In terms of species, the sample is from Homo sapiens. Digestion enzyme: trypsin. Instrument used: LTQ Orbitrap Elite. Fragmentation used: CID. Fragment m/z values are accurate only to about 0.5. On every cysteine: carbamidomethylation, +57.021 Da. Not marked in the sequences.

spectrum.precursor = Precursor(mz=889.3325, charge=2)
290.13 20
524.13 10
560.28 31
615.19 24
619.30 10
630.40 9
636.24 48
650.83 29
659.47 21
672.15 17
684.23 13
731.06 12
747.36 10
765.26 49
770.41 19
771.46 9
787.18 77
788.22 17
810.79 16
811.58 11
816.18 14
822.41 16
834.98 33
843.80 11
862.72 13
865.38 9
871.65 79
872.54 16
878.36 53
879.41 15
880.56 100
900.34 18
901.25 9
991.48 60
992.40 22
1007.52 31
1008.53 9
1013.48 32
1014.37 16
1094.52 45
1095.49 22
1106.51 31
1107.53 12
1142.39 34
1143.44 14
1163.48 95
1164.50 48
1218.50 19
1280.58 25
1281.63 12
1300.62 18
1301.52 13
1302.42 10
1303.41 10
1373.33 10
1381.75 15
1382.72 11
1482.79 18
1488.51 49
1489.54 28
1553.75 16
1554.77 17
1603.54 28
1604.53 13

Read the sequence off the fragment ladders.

A neutral mass of 1776.650 Da follows from the precursor at m/z 889.3325 with charge 2+.

y series, C-terminal end first, starting from the mass of water plus a proton (19.018):
y2 290.13: +271.11 = a gap that fits D + R (order open)
y 636.24: +346.11 = a gap that fits C(+57.02) + W (order open)
y 765.26: +129.02 = E
y 878.36: +113.10 = L/I
y 991.48: +113.12 = L/I
y 1106.51: +115.03 = D
y 1163.48: +56.97 = G
y 1300.62: +137.14 = H
From the last y ion to the intact peptide (MH+): 477.04 = a stretch of undetermined residues

Take a proton (1.007) as the start and read the b series from the N-terminus:
b 615.19: +614.18 = a stretch of undetermined residues
b 672.15: +56.96 = G
b 787.18: +115.03 = D
b 900.34: +113.16 = L/I
b 1013.48: +113.14 = L/I
b 1142.39: +128.91 = E
b 1373.33: +230.94 = a gap that fits A + C(+57.02) (order open)
b 1488.51: +115.18 = D
b 1603.54: +115.03 = D
Subtract the last b ion from the whole peptide (MH+, less water): 156.11 = R

These steps get as far as {477.04}HGDLLE{230.94}DDR, leaving the gaps open. L stands for leucine or isoleucine, which have the same mass.

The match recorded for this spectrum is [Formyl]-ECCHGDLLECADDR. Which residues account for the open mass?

477.04 Da is [Formyl]-EC[Carbamidomethyl]C[Carbamidomethyl], whose residues add up to 477.099.
230.94 Da is C[Carbamidomethyl]A, whose residues add up to 231.068.
The peptide's calculated mass is 1776.650 Da.

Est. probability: 85%
Peak assignments: 880.56 is precursor-H2O²⁺, 1163.48 is y10, 787.18 is b6, 991.48 is y8, 878.36 is y7, 765.26 is y6, 1488.51 is b12, 1164.50 is y10 M+1, 636.24 is y5, 1142.39 is b9, 1013.48 is b8, 1106.51 is y9, 650.83 is y11²⁺, 1603.54 is b13, 1489.54 is b12 M+1, 615.19 is b4, 992.40 is y8 M+1, 290.13 is y2, 900.34 is b7, 1300.62 is y11, 672.15 is b5, 788.22 is b6 M+1, 810.79 is y13²⁺, 1014.37 is b8 M+1, 879.41 is y7 M+1, 1143.44 is b9 M+1, 1604.53 is b13 M+1, 1301.52 is y11 M+1, 1107.53 is y9 M+1, 731.06 is y12²⁺, 619.30 is y5-NH3, 747.36 is y6-H2O, 1373.33 is b11, 901.25 is b7 M+1